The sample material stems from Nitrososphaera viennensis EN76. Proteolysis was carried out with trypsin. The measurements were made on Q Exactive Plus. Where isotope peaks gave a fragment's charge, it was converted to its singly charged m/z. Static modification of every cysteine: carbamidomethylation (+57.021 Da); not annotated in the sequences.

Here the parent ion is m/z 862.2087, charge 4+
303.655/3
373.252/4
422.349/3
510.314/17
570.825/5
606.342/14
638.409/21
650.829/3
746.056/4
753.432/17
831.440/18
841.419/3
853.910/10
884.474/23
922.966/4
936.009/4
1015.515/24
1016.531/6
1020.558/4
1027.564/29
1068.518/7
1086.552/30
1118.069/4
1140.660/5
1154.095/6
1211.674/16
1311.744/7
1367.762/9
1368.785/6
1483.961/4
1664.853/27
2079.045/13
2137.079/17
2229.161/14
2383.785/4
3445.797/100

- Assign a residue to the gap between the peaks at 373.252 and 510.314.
  The gap amounts to 137.062; the matching residue is histidine (H) at residue mass 137.059.

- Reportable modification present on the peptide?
  No, nothing to report.

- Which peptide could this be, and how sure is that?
  1. LREIMTSPVLAVGPHSTVQETLAMMDKHVVR (high, 99%)

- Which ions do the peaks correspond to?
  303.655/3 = ?
373.252/4 = y3
422.349/3 = ?
510.314/17 = y4
570.825/5 = b10++
606.342/14 = b11++
638.409/21 = y5
650.829/3 = ?
746.056/4 = ?
753.432/17 = y6
831.440/18 = b7
841.419/3 = ?
853.910/10 = ?
884.474/23 = y7
922.966/4 = y16++
936.009/4 = b18-H2O++
1015.515/24 = y8
1016.531/6 = y28+++
1020.558/4 = ?
1027.564/29 = b9
1068.518/7 = ?
1086.552/30 = y9
1118.069/4 = y20++
1140.660/5 = ?
1154.095/6 = ?
1211.674/16 = b11
1311.744/7 = ?
1367.762/9 = b13
1368.785/6 = ?
1483.961/4 = ?
1664.853/27 = ?
2079.045/13 = y18
2137.079/17 = ?
2229.161/14 = b21-H2O
2383.785/4 = ?
3445.797/100 = parent

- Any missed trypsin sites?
  Missed after R2 and K27; count 2.

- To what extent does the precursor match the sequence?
  Calculated m/z: 862.2084; error: +0.4 ppm.

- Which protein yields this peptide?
  CBS and Zinc Finger C2H2 domain-containing membrane protein (NVIE_015130, A0A060HJR3), residues 80 to 110.

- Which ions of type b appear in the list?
  b7, b9, b10, b11 and b13.